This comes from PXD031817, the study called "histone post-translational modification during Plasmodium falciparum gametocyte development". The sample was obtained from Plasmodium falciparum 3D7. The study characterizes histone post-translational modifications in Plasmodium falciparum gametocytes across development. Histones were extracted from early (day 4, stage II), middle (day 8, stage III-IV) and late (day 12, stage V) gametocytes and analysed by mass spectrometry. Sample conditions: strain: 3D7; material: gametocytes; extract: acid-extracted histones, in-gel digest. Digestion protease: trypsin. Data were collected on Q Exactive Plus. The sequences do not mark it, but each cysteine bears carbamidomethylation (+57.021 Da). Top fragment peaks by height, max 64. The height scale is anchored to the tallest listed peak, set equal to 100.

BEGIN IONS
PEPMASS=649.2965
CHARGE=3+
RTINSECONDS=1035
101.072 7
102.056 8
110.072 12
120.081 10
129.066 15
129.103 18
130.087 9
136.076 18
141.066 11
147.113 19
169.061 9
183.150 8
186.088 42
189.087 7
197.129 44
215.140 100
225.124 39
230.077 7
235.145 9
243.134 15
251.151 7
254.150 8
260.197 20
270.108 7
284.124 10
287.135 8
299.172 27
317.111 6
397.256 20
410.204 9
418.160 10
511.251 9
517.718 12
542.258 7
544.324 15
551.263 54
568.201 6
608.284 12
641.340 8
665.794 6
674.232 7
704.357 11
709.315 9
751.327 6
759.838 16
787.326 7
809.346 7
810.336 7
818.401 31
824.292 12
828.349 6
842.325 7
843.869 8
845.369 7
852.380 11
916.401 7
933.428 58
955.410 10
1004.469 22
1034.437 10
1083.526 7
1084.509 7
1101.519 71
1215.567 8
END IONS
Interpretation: ELGQTSDNPADNCFHLK
Confidence: 0.99
Modified residues: only the fixed ones; Chemical formula: C81H124N24O30S; Calculated monoisotopic mass: 1944.8636 Da; Share of listed intensity explained: 76%; Backbone bonds with an ion: 14 of 16; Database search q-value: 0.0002; Source protein: LCCL domain-containing protein (PF3D7_1455800, Q8IKS0); Observed mass: 1944.868 Da
Explained peaks: 147.113 [y1], 260.197 [y2], 397.256 [y3], 544.324 [y4], 704.357 [y5], 818.401 [y6], 933.428 [y7], 1004.469 [y8], 1101.519 [y9], 551.263 [y9^2+], 1215.567 [y10], 608.284 [y10^2+], 665.794 [y11^2+], 709.315 [y12^2+], 759.838 [y13^2+], 852.380 [y15^2+], 243.134 [b2], 845.369 [b8], 129.103 [y1-H2O], 130.087 [y1-NH3], 916.401 [y7-NH3], 542.258 [y9-H2O^2+], 751.327 [y13-NH3^2+], 843.869 [y15-NH3^2+], 225.124 [b2-H2O], 410.204 [b4-H2O], 511.251 [b5-H2O], 102.056 [a1], 215.140 [a2], 186.088 [internal GQ], 189.087 [internal TS], 230.077 [internal DN], 251.151 [internal HL], 284.124 [internal PAD], 287.135 [internal GQT], 299.172 [internal LGQ], 317.111 [internal SDN], 418.160 [internal TSDN], 101.072 [imm Q], 110.072 [imm H], 120.081 [imm F]